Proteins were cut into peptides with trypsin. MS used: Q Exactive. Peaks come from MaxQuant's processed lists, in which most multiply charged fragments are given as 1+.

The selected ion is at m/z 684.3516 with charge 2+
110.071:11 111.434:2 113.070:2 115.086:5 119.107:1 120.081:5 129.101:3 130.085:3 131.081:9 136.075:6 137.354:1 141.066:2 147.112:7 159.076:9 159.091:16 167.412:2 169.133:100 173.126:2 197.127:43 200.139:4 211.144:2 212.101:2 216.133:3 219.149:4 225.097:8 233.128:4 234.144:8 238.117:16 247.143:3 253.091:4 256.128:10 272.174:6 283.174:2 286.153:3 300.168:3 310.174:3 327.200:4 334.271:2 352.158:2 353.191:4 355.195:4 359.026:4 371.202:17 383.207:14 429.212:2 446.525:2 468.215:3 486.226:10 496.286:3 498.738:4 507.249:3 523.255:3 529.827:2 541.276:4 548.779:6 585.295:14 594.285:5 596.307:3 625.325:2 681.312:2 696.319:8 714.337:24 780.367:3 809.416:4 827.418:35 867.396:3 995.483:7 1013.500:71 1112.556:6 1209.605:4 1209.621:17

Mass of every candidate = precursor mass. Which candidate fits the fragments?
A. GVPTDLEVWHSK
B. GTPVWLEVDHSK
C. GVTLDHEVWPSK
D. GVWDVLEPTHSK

B, GTPVWLEVDHSK. For the b and y ions, the match counts are 6 for A, 15 for B, 2 for C and 3 for D.

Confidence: 0.99
Assigned peaks:
169.13 internal-PV-CO
1013.50 y_8
197.13 internal-PV
827.42 y_7
714.34 y_6
371.20 y_3
1209.62 y_10
238.12 b_3-H2O
159.09 Imm-W
383.21 internal-PVW
585.30 y_5
110.07 Imm-H
486.23 y_4
256.13 b_3
131.08 a_2
159.08 b_2
696.32 y_6-H2O
225.10 internal-HS
234.14 y_2
995.48 y_8-H2O
147.11 y_1
1112.56 y_9
272.17 internal-WL-CO
355.20 b_4
498.74 y_8-NH3²⁺
327.20 a_4
809.42 y_7-H2O
541.28 b_5
253.09 internal-DH
353.19 y_3-H2O
300.17 internal-WL
507.25 y_8²⁺
286.15 internal-VW
468.22 y_4-H2O
216.13 y_2-H2O
129.10 y_1-H2O
596.31 y_10-H2O²⁺
496.29 internal-PVWL
130.09 y_1-NH3
352.16 internal-VDH
429.21 internal-WLE
141.07 b_2-H2O